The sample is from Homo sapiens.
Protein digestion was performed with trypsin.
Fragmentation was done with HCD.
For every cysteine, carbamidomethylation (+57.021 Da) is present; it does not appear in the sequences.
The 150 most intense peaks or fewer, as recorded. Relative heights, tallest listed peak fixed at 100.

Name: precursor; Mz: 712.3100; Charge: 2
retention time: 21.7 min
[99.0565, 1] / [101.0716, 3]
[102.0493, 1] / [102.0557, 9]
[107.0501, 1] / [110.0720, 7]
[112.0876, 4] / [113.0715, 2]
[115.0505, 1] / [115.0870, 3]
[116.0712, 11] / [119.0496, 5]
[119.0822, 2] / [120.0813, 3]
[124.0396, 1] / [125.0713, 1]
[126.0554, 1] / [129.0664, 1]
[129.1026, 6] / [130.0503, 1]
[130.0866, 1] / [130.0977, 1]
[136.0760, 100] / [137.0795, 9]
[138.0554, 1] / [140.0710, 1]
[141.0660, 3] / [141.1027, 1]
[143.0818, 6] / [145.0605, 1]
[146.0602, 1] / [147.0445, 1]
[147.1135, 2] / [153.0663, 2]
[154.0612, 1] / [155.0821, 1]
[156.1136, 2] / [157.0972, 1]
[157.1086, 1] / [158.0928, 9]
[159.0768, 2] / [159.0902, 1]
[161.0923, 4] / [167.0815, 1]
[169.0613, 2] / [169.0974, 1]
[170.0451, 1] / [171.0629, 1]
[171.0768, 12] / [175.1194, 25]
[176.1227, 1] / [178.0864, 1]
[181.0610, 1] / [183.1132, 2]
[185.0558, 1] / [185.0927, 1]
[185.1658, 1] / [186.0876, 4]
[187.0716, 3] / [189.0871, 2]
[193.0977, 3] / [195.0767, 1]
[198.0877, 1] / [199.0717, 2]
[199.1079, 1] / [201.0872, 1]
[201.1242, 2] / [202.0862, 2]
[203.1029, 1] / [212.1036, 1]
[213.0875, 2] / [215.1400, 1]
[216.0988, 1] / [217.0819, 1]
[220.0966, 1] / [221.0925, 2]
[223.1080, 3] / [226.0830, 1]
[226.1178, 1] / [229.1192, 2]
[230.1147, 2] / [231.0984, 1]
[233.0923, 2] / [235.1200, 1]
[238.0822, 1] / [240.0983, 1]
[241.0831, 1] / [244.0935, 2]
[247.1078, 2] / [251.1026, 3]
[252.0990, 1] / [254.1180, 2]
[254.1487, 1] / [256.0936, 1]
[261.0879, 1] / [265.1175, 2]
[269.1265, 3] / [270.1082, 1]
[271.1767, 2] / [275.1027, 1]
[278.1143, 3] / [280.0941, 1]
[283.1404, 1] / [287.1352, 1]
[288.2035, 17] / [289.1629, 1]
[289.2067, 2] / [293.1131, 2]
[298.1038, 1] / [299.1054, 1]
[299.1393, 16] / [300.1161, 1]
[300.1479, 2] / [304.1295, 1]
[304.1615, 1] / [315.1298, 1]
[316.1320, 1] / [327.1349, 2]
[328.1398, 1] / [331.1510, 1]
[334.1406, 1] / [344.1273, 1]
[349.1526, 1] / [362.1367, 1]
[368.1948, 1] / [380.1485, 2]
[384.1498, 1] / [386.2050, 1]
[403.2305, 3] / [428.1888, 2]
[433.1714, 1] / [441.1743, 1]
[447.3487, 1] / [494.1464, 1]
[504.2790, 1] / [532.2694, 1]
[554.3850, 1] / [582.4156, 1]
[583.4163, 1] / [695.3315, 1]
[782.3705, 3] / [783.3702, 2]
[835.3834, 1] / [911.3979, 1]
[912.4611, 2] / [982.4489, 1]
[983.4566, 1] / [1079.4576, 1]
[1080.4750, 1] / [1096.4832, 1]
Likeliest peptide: YYNAESYEVER as its M+1 isotope (prob. 75%); else YYN[Deamidated]AESYEVER (prob. 15%)
Species: Homo sapiens; Measured neutral mass: 1422.605 Da (M+1 peak)
Fragment ions (first sequence): 102.0557 E immonium, 112.0876 R-NH3 immonium, 136.0760 Y immonium, 137.0795 Y immonium isotope, 157.1086 y1-H2O, 158.0928 y1-NH3, 175.1194 y1, 176.1227 y1 isotope, 186.0876 internal NA, 189.0871 internal ES-CO, 199.0717 internal ES-H2O, 201.0872 internal AE, 201.1242 internal EV-CO, 217.0819 internal ES, 223.1080 internal SY-CO, 229.1192 internal EV, 233.0923 internal SY-H2O, 251.1026 internal SY, 265.1175 internal YE-CO, 275.1027 internal YE-H2O, 278.1143 internal YN, 287.1352 y2-NH3, 293.1131 internal YE, 299.1393 a2, 304.1615 y2, 315.1298 internal NAE, 316.1320 internal NAE isotope, 327.1349 b2, 328.1398 b2 isotope, 349.1526 internal YNA, 362.1367 internal ESY-H2O, 380.1485 internal ESY, 386.2050 y3-NH3, 403.2305 y3, 441.1743 b3, 532.2694 y4, 695.3315 y5, 782.3705 y6, 783.3702 y6 isotope, 982.4489 y8, 983.4566 y8 isotope, 1079.4576 y9-NH3, 1096.4832 y9